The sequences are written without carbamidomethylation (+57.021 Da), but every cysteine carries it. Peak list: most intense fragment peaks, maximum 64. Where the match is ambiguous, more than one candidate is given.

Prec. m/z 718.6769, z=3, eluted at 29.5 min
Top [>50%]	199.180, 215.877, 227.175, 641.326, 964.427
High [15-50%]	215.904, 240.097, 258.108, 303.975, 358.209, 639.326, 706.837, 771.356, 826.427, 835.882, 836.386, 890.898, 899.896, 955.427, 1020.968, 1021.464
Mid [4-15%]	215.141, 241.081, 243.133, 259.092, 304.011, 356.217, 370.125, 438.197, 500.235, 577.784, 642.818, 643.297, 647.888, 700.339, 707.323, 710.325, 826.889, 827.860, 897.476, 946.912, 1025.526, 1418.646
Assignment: ILEQEEEEEQAGKPGEPNK (confidence 99%)
Modifications: none; Calculated mass: 2153.0124 Da; Mass error: -1.6 ppm; Explained intensity: 74%; Bond coverage: 12 of 18; Protein's organism: Bos taurus; Measured neutral mass: 2153.009 Da; Residues the ladder does not order: G12-K13, P14-E16, P17-K19
Assignments:
ion	m/z
a2	199.180
y17++	964.427
y6	641.326
b2	227.175
y8	826.427
y15++ iso1	836.386
y15++	835.882
y3	358.209
y14++	771.356
y17-H2O++	955.427
y16++	899.896
y18++ iso1	1021.464
y16-H2O++	890.898
int. EQ-H2O	240.097
y13++	706.837
y18++	1020.968
int. EQ	258.108
y15-H2O++	826.889
int. EE-H2O	241.081
y9	897.476
int. LE	243.133
b3	356.217
y11++	577.784
int. EE	259.092
y10	1025.526
int. LEQE	500.235

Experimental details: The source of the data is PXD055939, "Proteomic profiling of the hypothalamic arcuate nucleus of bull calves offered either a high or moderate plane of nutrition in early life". The biological material was derived from Bos taurus. The sample: material: hypothalamic arcuate nucleus. The protease used was trypsin. Acquired on Q Exactive HF with HCD.